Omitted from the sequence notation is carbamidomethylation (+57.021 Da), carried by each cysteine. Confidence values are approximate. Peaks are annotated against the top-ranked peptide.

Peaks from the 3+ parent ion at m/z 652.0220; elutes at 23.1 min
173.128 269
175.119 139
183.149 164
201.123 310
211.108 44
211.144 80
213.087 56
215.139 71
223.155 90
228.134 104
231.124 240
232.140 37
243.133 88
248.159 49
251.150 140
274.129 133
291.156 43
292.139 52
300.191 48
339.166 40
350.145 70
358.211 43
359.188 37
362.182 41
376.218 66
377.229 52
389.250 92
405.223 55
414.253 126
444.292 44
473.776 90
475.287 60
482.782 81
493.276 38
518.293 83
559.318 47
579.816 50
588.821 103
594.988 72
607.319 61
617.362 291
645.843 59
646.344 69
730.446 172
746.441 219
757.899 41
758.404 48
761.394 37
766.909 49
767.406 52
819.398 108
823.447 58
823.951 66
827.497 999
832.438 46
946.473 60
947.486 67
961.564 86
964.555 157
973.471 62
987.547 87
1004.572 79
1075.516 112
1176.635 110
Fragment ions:
175.119	y1+ +R
389.250	y3+ +TL
518.293	y4+ +E
617.362	y5+ +V
730.446	y6+ +I
827.497	y7+ +P
414.253	y7++
964.555	y8+ +H
482.782	y8++
1176.635	y10+ +PD
588.821	y10++
645.843	y11++ +N
766.909	y13++ +EI
823.447	y14++ +L
594.988	y15+++ +H
473.776	y8-H2O++
579.816	y10-H2O++
757.899	y13-H2O++
291.156	b2-H2O+
292.139	b2-NH3+
405.223	b3-NH3+
761.394	b6-NH3+
973.471	b8-NH3+
646.344	precursor-NH3+++
183.149	internal PI-CO
211.144	internal PI
213.087	internal PD
215.139	internal TL
223.155	internal HL-CO
228.134	internal IN
243.133	internal LE
251.150	internal HL
350.145	internal PDH
493.276	internal HLEI
758.404	y13-H2O++ M+1
767.406	y13++ M+1
823.951	y14++ M+1
Best hit: [+43.0058]-KHLEINPDHPIVETLR
Match probability: 0.99
PTMs: carbamylation on the N-terminus
Elemental formula: C86H140N26O26
Precursor error: +0.5 ppm
Explained intensity: 63%
Precursor neutral mass: 1953.044 Da
Order not fixed by the main ion series: E4-I5, P7-D8, T14-L15

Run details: Sample organism: Homo sapiens. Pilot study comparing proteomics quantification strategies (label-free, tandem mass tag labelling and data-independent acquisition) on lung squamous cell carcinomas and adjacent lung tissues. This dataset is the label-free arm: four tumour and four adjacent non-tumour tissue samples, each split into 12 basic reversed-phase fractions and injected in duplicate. Sample details: material: lung tissue; clinical group: lung squamous cell carcinoma tumor; method: label-free LC-MS/MS, Q Exactive, basic reversed-phase fractionation; fraction: bRPLC fraction 06. Peptides were generated by digestion with trypsin. Peptides were fragmented with HCD.